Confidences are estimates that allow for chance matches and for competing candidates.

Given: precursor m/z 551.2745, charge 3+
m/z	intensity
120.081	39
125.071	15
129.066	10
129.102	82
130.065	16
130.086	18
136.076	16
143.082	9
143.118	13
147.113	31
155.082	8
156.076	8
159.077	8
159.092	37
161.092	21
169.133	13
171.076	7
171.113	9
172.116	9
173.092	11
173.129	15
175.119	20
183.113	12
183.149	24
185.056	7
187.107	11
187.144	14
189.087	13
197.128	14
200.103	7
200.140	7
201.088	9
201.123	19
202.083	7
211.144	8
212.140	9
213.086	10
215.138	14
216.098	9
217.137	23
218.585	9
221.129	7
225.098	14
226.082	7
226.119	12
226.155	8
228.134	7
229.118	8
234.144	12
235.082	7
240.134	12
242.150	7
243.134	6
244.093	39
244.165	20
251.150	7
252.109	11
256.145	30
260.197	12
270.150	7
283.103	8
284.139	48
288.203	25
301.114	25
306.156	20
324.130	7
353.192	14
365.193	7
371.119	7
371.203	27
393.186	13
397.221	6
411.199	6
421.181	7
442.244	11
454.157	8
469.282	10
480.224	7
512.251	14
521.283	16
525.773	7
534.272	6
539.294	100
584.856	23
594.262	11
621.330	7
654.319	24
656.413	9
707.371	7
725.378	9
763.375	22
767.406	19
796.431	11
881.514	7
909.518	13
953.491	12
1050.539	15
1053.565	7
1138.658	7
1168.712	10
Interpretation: TSNEGIPWIDPAHSK (very high)
Modified residues: none | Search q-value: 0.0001 | Specificity: one end was not made by the enzyme | Order taken from the database: T1-S2, N3-I6
Fragment ions: 147.113 = y1; 234.144 = y2; 371.203 = y3; 442.244 = y4; 539.294 = y5; 270.150 = y5++; 654.319 = y6; 767.406 = y7; 953.491 = y8; 1050.539 = y9; 525.773 = y9++; 189.087 = b2; 129.102 = y1-H2O; 130.086 = y1-NH3; 353.192 = y3-H2O; 521.283 = y5-H2O; 171.076 = b2-H2O; 161.092 = a2; 283.103 = int(NEG-H2O); 301.114 = int(NEG); 306.156 = int(PAH); 393.186 = int(PAHS); 397.221 = int(IPW); 421.181 = int(DPAH); 512.251 = int(PWID); 159.092 = imm(W)

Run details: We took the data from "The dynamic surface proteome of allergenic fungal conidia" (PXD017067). Conditions of this sample: organism: Alternaria alternata; material: resting conidia. The protease here was trypsin. Analysis was carried out on Q Exactive.